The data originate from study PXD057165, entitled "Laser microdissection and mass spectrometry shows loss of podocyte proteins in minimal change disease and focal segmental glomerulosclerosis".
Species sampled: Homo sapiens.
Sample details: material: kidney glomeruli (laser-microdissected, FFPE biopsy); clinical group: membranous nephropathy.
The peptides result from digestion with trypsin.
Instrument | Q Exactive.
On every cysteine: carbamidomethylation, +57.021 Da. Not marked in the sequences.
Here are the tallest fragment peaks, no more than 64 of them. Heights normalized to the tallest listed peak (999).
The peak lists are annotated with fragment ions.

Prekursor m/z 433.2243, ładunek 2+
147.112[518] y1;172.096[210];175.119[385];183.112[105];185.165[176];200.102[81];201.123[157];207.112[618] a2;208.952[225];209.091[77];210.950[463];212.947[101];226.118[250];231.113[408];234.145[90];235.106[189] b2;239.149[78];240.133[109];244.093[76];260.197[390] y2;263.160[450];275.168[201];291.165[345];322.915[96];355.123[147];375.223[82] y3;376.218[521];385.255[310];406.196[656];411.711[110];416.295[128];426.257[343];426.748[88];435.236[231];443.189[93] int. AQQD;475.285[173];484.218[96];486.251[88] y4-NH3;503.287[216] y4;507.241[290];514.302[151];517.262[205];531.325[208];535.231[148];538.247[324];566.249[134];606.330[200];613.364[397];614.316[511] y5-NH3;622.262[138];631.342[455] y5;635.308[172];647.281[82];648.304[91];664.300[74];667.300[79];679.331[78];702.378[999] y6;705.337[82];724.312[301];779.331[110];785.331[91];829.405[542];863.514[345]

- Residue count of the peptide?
  Number of residues: 7.

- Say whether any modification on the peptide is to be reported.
  No.

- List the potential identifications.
  YAQQDLK
Assignment confidence: 99%
Next best: none

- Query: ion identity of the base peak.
  m/z 702.378 is assigned as y6, that is, the last 6 residues (AQQDLK), charge 1+.